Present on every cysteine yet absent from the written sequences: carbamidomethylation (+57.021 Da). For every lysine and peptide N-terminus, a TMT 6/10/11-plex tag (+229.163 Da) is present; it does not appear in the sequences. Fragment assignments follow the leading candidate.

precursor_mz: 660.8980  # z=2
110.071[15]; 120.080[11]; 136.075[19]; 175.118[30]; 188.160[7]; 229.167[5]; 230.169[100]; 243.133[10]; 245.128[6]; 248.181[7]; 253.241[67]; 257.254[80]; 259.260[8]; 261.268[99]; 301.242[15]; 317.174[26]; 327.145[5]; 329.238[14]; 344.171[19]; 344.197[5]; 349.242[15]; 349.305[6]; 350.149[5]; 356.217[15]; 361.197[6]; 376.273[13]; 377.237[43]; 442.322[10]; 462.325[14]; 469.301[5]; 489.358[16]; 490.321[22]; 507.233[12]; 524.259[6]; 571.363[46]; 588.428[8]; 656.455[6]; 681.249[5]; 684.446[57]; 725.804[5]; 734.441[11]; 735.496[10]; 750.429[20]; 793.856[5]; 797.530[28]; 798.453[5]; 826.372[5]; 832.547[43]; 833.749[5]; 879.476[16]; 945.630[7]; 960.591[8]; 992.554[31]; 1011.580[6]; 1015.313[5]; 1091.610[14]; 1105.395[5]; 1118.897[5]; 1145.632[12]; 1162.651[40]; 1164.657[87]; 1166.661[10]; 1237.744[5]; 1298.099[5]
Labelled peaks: y1+ at 175.118, y2+ at 361.197, y3+ at 524.259, y5+ at 750.429, y6+ at 879.476, y7+ at 992.554, b1+ at 329.238, b2+ at 442.322, b3+ at 571.363, b4+ at 684.446, b5+ at 797.530, b6+ at 960.591, y2-NH3+ at 344.171, y3-NH3+ at 507.233, a1+ at 301.242, a4+ at 656.455, int. LEL at 356.217, int. LELI at 469.301, imm. Y at 136.075, cleaved tag at 230.169
Candidate: VLELIYWR, 99%
PTMs: only the fixed ones
Elemental formula: C62[13C]4H102N13[15N]O14
Calculated mass: 1319.7804 Da
Share of listed intensity explained: 37%
Bond coverage: 7 of 7
From protein: Reticulon-like protein (MGAL_10B026016, A0A8B6ECR6)
Organism: Mytilus galloprovincialis

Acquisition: Taxonomy: Mytilus galloprovincialis. Sample details: run type: fraction series; material: gills; mixed conditions: control, solvent control (acetone) and TDCPP 10 µg/L at 7 and 28 days; extract: high pH reversed-phase peptide fraction; fraction: fraction 8. The peptides come from proteins digested with trypsin. The instrument used was LTQ Orbitrap Elite.